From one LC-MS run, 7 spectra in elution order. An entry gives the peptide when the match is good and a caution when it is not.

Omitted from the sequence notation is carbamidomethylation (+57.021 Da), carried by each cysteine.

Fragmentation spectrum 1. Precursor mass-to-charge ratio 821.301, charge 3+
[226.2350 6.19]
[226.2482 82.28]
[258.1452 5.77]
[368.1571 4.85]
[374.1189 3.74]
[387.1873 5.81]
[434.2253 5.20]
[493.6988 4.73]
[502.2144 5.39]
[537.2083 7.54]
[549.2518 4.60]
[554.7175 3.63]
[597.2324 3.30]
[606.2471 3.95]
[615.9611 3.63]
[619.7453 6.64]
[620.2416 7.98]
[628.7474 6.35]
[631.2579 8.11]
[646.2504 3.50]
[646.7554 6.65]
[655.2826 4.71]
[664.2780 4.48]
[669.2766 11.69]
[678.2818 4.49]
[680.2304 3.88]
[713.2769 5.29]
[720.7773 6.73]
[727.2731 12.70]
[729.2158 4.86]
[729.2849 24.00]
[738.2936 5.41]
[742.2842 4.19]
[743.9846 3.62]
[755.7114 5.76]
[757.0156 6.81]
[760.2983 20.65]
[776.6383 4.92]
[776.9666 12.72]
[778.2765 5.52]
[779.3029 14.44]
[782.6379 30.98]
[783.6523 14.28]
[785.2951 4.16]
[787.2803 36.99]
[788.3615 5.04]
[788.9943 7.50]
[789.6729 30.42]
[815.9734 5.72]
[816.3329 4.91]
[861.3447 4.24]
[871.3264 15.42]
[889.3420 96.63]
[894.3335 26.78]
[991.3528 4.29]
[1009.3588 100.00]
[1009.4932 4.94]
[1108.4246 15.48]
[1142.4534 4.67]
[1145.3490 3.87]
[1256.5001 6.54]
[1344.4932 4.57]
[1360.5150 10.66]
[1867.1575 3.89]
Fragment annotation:
- 434.2253: y4
- 549.2518: y5 +D
- 664.2780: y6 +D
- 779.3029: y7 +D
- 894.3335: y8 +D
- 1009.3588: y9 +D
- 1108.4246: y10 +V
- 554.7175: y10^2
- 787.2803: y14^2
- 258.1452: b2 +KE
- 387.1873: b3 +E
- 502.2144: b4 +D
- 631.2579: b5 +E
- 760.2983: b6 +E
- 889.3420: b7 +E
- 493.6988: b8^2 +P
- 727.2731: b12^2
- 991.3528: y9-H2O
- 646.2504: y12-H3PO4^2
- 738.2936: y14-H3PO4^2
- 778.2765: y14-H2O^2
- 742.2842: b6-H2O
- 871.3264: b7-H2O
- 1142.4534: b10-H3PO4
- 1256.5001: b11-H3PO4
- 628.7474: b11-H3PO4^2
- 678.2818: b12-H3PO4^2
- 861.3447: a7
- 374.1189: int. EED
- 680.2304: int. PSS(ph)NVD
Peptide matches:
- KEEDEEEPSS(ph)NVDDDDDSAEK - 0.80
- KEEDEEEPS(ph)SNVDDDDDSAEK - 0.20

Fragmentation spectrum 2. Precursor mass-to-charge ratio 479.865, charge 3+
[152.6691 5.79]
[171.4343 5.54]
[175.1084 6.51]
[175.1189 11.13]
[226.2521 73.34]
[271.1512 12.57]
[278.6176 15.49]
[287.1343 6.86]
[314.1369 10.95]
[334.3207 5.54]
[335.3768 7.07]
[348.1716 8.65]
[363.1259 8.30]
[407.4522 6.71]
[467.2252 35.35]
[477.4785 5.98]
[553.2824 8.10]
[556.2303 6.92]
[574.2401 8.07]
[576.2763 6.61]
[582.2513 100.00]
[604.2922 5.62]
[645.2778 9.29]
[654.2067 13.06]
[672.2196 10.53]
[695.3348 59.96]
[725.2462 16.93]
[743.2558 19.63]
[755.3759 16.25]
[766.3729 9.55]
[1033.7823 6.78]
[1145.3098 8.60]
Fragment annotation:
- 175.1189: y1 +R
- 467.2252: y3 +YE
- 582.2513: y4 +D
- 695.3348: y5 +I
- 348.1716: y5^2
- 766.3729: y6 +A
- 271.1512: b2 +RN
- 672.2196: b5 +S(ph)M(ox)S
- 743.2558: b6 +A
- 287.1343: y2-NH3
- 574.2401: b5-H3PO4
- 654.2067: b5-H2O
- 645.2778: b6-H3PO4
- 725.2462: b6-H2O
- 363.1259: b6-H2O^2
Peptide matches:
- RNS(ph)M(ox)SAIDYER - 0.99

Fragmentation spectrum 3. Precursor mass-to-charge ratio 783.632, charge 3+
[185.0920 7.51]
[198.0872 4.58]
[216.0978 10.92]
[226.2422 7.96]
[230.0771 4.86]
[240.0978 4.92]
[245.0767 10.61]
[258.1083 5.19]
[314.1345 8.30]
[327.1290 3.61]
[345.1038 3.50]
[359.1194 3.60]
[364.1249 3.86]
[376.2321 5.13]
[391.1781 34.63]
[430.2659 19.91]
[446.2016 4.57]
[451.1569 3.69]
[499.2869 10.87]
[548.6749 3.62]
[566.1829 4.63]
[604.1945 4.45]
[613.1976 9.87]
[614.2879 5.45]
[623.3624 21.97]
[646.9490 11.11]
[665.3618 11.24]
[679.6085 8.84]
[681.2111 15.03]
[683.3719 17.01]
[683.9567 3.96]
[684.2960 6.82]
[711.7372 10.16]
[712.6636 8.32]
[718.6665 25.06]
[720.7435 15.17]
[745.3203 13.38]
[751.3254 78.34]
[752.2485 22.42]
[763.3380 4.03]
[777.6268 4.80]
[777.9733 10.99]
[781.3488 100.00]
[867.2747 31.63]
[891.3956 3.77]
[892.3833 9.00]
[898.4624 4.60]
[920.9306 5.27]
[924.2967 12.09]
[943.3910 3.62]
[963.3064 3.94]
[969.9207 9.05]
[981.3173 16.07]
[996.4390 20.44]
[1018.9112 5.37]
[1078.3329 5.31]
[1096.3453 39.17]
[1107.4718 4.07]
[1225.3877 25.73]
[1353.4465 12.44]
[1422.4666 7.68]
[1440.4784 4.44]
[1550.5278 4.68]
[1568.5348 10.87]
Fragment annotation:
- 430.2659: y4
- 684.2960: y6 +SS(ph)
- 781.3488: y7 +P
- 391.1781: y7^2
- 996.4390: y9 +SQ
- 364.1249: b3 +(pyro)-QDH
- 451.1569: b4 +S
- 566.1829: b5 +D
- 681.2111: b6 +D
- 752.2485: b7 +A
- 867.2747: b8 +D
- 924.2967: b9 +G
- 981.3173: b10 +G
- 1096.3453: b11 +D
- 548.6749: b11^2
- 1225.3877: b12 +E
- 613.1976: b12^2
- 1353.4465: b13 +Q
- 1440.4784: b14 +S
- 720.7435: b14^2
- 1568.5348: b15 +Q
- 499.2869: y5-H3PO4
- 683.3719: y7-H3PO4
- 763.3380: y7-H2O
- 891.3956: y8-H2O
- 892.3833: y8-NH3
- 446.2016: y8-H2O^2
- 898.4624: y9-H3PO4
- 1107.4718: y10-NH3
- 963.3064: b10-H2O
- 1078.3329: b11-H2O
- 604.1945: b12-H2O^2
- 1422.4666: b14-H2O
- 711.7372: b14-H2O^2
- 1550.5278: b15-H2O
- 777.6268: precursor-H2O^3
- 185.0920: int. PS
- 198.0872: int. QS-H2O
- 216.0978: int. QS
- 230.0771: int. DGG
- 240.0978: int. EQ-H2O
- 245.0767: int. DE
- 258.1083: int. EQ
- 345.1038: int. DGGD
- 359.1194: int. DADG
Peptide matches:
- (pyro)-QDHSDDADGGDEQSQPSS(ph)PSVK - 0.98

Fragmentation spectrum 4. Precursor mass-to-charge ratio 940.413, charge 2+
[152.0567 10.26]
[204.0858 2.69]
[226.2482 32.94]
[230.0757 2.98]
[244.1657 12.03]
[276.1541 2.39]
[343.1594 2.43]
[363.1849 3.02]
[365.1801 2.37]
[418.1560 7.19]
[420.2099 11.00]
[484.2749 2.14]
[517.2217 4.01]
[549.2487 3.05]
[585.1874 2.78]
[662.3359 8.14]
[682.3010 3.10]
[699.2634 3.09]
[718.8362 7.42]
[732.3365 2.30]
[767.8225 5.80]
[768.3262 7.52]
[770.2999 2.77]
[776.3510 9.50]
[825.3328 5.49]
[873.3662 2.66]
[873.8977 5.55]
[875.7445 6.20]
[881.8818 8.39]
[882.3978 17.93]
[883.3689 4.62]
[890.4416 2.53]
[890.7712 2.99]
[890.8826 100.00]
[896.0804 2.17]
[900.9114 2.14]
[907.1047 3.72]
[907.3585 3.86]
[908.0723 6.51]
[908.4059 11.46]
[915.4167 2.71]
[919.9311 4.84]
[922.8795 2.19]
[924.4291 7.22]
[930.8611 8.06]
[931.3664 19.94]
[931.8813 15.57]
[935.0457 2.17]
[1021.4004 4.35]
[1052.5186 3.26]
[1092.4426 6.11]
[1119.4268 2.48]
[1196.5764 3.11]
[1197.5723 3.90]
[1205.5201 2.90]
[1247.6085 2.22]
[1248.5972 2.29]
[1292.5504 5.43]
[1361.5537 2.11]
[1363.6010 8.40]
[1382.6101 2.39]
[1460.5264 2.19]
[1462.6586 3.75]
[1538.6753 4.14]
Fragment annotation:
- 244.1657: y2 +PK
- 699.2634: y6
- 770.2999: y7 +A
- 907.3585: y8 +H
- 1021.4004: y9 +N
- 1092.4426: y10 +A
- 1205.5201: y11 +L
- 1292.5504: y12 +S
- 1363.6010: y13 +A
- 682.3010: y13^2
- 1462.6586: y14 +V
- 418.1560: b4
- 517.2217: b5 +V
- 1382.6101: b14
- 1538.6753: b16-H3PO4
- 931.8813: precursor-NH3^2
Peptide matches:
- SSNEVASLANHASNSS(ph)PK - 0.90
- SSNEVASLANHASNS(ph)SPK - 0.05

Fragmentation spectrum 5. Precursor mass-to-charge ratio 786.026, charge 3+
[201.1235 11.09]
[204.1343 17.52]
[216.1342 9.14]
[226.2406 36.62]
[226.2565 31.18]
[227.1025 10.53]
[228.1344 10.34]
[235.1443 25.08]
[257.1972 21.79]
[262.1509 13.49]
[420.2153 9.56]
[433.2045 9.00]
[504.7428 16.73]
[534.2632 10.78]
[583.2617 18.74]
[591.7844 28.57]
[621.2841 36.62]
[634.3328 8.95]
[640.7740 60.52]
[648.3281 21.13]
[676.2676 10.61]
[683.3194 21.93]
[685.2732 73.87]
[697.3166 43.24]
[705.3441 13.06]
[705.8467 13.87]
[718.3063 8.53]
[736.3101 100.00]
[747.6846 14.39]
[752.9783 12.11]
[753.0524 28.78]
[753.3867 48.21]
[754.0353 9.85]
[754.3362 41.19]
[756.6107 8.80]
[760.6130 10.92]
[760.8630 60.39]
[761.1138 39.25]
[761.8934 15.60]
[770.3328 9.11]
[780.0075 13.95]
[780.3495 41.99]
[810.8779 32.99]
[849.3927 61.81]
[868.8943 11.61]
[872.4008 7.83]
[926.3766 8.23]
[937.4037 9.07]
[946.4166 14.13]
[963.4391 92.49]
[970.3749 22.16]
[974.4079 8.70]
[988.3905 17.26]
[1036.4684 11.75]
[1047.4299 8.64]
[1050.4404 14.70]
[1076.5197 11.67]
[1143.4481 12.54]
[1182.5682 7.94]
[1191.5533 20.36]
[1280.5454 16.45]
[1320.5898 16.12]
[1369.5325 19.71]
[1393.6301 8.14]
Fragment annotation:
- 204.1343: y2 +GK
- 433.2045: y4 +ND
- 621.2841: y6 +ST
- 736.3101: y7 +D
- 849.3927: y8 +L
- 963.4391: y9 +N
- 1076.5197: y10 +I
- 1191.5533: y11 +D
- 1320.5898: y12 +E
- 1050.4404: y19^2
- 257.1972: b2 +KK
- 937.4037: b8
- 1036.4684: b9 +V
- 583.2617: b10^2 +E
- 1280.5454: b11 +D
- 640.7740: b11^2
- 1393.6301: b12 +I
- 697.3166: b12^2
- 754.3362: b13^2 +N
- 810.8779: b14^2 +L
- 946.4166: y9-NH3
- 420.2153: b8-H3PO4^2
- 1182.5682: b11-H3PO4
- 591.7844: b11-H3PO4^2
- 648.3281: b12-H3PO4^2
- 705.3441: b13-H3PO4^2
- 761.8934: b14-H3PO4^2
- 780.3495: precursor-NH3^3
- 228.1344: int. IN
- 705.8467: b13-H3PO4^2 isotope
Peptide matches:
- KKPS(ph)VDSDVEDINLDSTNDGK - 0.50
- KKPSVDS(ph)DVEDINLDSTNDGK - 0.45

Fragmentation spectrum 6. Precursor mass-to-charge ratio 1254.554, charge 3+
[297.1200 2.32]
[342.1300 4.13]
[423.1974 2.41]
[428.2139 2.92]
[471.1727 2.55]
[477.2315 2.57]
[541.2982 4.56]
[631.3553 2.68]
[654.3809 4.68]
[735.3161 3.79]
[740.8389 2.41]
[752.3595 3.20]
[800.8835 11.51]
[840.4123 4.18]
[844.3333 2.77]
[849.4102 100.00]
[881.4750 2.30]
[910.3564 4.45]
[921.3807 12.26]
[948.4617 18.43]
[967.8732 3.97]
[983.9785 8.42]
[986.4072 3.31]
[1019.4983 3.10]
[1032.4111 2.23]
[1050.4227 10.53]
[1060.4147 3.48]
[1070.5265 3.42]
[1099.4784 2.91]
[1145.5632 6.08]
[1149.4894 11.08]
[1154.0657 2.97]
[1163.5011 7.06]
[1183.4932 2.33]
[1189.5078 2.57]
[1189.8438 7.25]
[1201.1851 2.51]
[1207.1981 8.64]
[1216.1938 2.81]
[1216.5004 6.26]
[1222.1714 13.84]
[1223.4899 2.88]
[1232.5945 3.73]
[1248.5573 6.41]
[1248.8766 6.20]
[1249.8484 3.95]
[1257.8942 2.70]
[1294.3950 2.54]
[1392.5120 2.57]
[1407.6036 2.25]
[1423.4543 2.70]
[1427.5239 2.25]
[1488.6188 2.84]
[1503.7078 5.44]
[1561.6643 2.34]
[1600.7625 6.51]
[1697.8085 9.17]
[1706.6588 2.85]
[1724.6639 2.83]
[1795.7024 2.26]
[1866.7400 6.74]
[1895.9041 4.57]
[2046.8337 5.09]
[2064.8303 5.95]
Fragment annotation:
- 631.3553: y5
- 1145.5632: y11
- 1232.5945: y12 +S
- 1503.7078: y15 +PSS
- 752.3595: y15^2
- 1600.7625: y16 +P
- 800.8835: y16^2
- 1697.8085: y17 +P
- 849.4102: y17^2
- 1895.9041: y19 +PT
- 948.4617: y19^2
- 983.9785: y20^2 +A
- 1019.4983: y21^2 +A
- 1154.0657: y24^2 +PAT
- 1207.1981: y36^3
- 986.4072: b10
- 1724.6639: b17
- 1795.7024: b18 +A
- 1866.7400: b19 +A
- 2064.8303: b21 +PT
- 840.4123: y17-H2O^2
- 1183.4932: b12-H2O
- 1706.6588: b17-H2O
- 2046.8337: b21-H2O
- 1248.5573: precursor-H2O^3
- 1248.8766: precursor-NH3^3
- 342.1300: int. PED
- 471.1727: int. PEDE
Peptide matches:
- AAPEDESSAQSQSS(ph)PATAAPTPPPSSSPSSAGDHYLAK - 0.55
- AAPEDESSAQS(ph)QSSPATAAPTPPPSSSPSSAGDHYLAK - 0.20
- AAPEDESSAQSQS(ph)SPATAAPTPPPSSSPSSAGDHYLAK - 0.10

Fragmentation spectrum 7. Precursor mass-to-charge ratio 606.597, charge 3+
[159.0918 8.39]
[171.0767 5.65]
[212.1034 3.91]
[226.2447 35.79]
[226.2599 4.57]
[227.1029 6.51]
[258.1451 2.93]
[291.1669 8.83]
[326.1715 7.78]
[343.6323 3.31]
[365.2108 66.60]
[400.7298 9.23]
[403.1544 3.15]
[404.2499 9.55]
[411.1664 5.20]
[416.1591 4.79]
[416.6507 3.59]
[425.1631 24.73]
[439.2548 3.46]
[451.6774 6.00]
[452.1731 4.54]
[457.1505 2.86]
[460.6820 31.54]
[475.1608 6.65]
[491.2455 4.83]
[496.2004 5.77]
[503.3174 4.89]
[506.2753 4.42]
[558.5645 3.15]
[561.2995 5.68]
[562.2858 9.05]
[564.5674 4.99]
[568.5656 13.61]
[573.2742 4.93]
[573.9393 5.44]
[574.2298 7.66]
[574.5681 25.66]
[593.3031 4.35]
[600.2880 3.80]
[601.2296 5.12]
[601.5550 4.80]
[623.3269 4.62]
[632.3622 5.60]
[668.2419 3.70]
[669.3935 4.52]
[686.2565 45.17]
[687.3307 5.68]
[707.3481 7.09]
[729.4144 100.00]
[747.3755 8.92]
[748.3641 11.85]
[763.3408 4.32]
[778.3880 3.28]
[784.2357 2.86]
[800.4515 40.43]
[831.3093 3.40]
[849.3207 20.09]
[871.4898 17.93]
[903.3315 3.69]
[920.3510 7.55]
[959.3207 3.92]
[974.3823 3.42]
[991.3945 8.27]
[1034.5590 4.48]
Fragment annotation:
- 291.1669: y3 +SGK
- 404.2499: y4 +I
- 503.3174: y5 +V
- 632.3622: y6 +E
- 729.4144: y7 +P
- 365.2108: y7^2
- 800.4515: y8 +A
- 400.7298: y8^2
- 871.4898: y9 +A
- 1034.5590: y10 +Y
- 623.3269: y12^2 +PN
- 784.2357: b7
- 171.0767: b2-H2O
- 475.1608: b5-H3PO4
- 686.2565: b7-H3PO4
- 849.3207: b8-H3PO4
- 920.3510: b9-H3PO4
- 991.3945: b10-H3PO4
- 573.9393: precursor-H3PO4^3
- 212.1034: int. PN
- 227.1029: int. PE
- 258.1451: int. ISG
- 326.1715: int. PEV
- 439.2548: int. PEVI
Peptide matches:
- TSCGS(ph)PNYAAPEVISGK - 0.40
- T(ph)SCGSPNYAAPEVISGK - 0.35
- TS(ph)CGSPNYAAPEVISGK - 0.25

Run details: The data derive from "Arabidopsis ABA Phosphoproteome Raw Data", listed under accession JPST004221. The sample derives from Arabidopsis thaliana. The sample: strain: Col-0; genotype: wild type; material: root; treatment: abscisic acid (ABA); dose: 50 µM; time: 0 min; extract: phosphopeptide enrichment (HAMMOC). The digesting enzyme was trypsin. Mass spectrometer Q Exactive, fragmentation HCD.